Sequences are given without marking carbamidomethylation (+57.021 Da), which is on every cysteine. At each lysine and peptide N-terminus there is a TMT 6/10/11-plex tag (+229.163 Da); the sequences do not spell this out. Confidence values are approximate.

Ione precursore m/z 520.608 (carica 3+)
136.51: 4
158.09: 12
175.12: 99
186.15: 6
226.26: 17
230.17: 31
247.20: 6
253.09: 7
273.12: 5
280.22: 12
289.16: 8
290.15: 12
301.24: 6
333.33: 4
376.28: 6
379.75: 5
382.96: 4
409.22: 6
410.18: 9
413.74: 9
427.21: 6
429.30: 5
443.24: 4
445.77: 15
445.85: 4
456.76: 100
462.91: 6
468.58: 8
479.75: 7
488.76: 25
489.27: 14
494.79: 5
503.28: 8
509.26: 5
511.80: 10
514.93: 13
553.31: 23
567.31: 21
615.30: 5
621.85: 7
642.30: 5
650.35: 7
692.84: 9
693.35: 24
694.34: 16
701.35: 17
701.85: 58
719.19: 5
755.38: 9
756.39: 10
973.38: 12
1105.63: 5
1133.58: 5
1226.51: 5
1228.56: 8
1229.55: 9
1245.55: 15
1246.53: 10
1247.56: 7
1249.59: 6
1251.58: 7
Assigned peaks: y1-NH3 158.09 | y1 175.12 | tag ion 230.17 | y2-NH3 273.12 | y2 290.15 | b3++ 379.75 | y3-NH3 410.18 | y3 427.21 | b5++ 503.28 | prec-NH3+++ 514.93 | b6++ 567.31 | y5 642.30 | b8++ 693.35
Match: KGNCSQHDR (prob. 99%)
Formula: C57[13C]8H108N20[15N]2O20S | Theoretical neutral mass: 1558.8040 Da | Bonds covered: 6 of 8 | Order not fixed by the main ion series: K1-N3

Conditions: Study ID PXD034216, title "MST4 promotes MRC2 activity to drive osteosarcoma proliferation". The biological material was derived from Homo sapiens. The sample: strain: SaOS-2; material: osteosarcoma cells; tmt mix: MST4 overexpression and empty vector control, three replicates each. The proteins underwent trypsin digestion. These are HCD spectra acquired on Orbitrap Fusion.